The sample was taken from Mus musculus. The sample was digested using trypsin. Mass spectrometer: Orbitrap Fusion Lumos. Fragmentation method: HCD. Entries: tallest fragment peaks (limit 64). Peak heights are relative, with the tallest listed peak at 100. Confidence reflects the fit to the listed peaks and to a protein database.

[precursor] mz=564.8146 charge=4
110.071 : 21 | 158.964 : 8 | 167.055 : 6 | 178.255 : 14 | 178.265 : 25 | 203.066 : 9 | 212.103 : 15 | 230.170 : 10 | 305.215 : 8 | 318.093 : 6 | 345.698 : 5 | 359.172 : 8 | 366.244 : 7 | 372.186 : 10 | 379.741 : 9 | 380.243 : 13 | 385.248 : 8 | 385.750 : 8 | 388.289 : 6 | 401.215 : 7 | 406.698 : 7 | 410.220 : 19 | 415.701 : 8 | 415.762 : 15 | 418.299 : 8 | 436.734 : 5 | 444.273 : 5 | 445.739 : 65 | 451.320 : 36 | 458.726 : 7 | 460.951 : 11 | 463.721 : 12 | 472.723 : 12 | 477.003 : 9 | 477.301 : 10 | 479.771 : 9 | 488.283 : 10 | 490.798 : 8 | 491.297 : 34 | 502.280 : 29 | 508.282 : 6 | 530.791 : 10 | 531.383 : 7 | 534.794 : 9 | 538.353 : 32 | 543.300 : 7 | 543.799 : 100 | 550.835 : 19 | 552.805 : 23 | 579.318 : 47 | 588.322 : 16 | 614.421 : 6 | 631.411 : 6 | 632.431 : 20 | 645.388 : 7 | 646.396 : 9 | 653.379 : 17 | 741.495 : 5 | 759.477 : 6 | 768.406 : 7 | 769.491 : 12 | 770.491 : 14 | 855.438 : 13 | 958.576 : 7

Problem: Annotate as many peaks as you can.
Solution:
543.80: b7-H2O(2+)
445.74: b5(2+)
579.32: b8-H2O(2+)
451.32: y1
538.35: y2
502.28: b6(2+)
552.81: b7(2+)
110.07: imm(H)
410.22: b4(2+)
653.38: y3
588.32: b8(2+)
855.44: y5
203.07: int. SD
305.22: intact tag
401.22: b4-H2O(2+)
768.41: y4
318.09: int. SDD
436.73: b5-H2O(2+)
345.70: b3(2+)

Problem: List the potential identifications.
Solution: {"(tmtpro)-FHTEALTALLSDDSK(tmtpro)": "99%"}

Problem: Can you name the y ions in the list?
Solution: y1, y2, y3, y4 and y5.

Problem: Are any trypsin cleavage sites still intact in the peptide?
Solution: Missed cleavages: none.

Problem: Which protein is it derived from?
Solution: Eukaryotic peptide chain release factor subunit 1 (Etf1, Q8BWY3), residues 131 to 145.

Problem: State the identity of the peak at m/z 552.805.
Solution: The identity of the m/z 552.805 peak is b7(2+): the first 7 residues (FHTEALT), charge 2+.